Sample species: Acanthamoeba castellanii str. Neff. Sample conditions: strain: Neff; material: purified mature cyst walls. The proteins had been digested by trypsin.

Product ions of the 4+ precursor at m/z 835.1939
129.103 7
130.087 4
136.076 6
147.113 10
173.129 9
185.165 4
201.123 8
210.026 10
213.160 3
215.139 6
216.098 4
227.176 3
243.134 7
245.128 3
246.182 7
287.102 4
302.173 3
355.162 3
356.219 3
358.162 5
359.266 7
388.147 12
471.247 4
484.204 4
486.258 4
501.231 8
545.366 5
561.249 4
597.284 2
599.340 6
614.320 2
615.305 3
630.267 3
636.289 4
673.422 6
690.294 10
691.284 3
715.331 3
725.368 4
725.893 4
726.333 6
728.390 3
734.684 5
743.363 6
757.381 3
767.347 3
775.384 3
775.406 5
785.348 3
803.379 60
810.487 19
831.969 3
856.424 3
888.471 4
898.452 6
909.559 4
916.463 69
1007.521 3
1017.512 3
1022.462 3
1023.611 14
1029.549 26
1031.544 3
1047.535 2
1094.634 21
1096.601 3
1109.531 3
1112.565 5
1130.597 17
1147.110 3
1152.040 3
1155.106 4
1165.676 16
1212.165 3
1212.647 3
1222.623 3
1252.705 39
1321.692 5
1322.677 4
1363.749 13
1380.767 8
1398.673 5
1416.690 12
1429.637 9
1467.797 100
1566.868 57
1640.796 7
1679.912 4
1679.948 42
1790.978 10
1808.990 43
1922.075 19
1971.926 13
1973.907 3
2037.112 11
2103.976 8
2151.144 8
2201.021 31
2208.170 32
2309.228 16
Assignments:
* 147.113 = y1+
* 246.182 = y2+
* 359.266 = y3+
* 545.366 = y5+
* 673.422 = y6+
* 810.487 = y7+
* 909.559 = y8+
* 1094.634 = y10+
* 1165.676 = y11+
* 1252.705 = y12+
* 1380.767 = y13+
* 1467.797 = y14+
* 1566.868 = y15+
* 1679.948 = y16+
* 1808.990 = y17+
* 1922.075 = y18+
* 2037.112 = y19+
* 2151.144 = y20+
* 2208.170 = y21+
* 2309.228 = y22+
* 1155.106 = y22++
* 561.249 = b5+
* 690.294 = b6+
* 803.379 = b7+
* 916.463 = b8+
* 1029.549 = b9+
* 1130.597 = b10+
* 1416.690 = b13+
* 129.103 = y1-H2O+
* 130.087 = y1-NH3+
* 1363.749 = y13-NH3+
* 725.893 = y14-NH3++
* 831.969 = y16-NH3++
* 1790.978 = y17-H2O+
* 898.452 = b8-H2O+
* 1398.673 = b13-H2O+
* 1640.796 = b15-H2O+
* 775.384 = a7+
* 888.471 = a8+
* 185.165 = internal-LV-CO
* 213.160 = internal-LV
* 215.139 = internal-LT
* 216.098 = internal-SQ
* 227.176 = internal-II
* 243.134 = internal-EI
* 287.102 = internal-GND
* 356.219 = internal-EII
* 358.162 = internal-DEI
* 388.147 = internal-TGND
* 471.247 = internal-DEII
* 486.258 = internal-KDEI
Best candidate: STEKDEIILTGNDLELVSQSAANVHQSVLVK (firm, 99%)
Modifications: none; Precursor mass error: +1.6 ppm; Backbone bonds with an ion: 24 of 30; Source protein: Ribosomal protein L6, putative (ACA1_094930, L8GJF7); Position in protein: 137-167; Protein's organism: Acanthamoeba castellanii; Measured neutral mass: 3336.746 Da; Order not fixed by the main ion series: S1-D5, A22-N23, S27-V28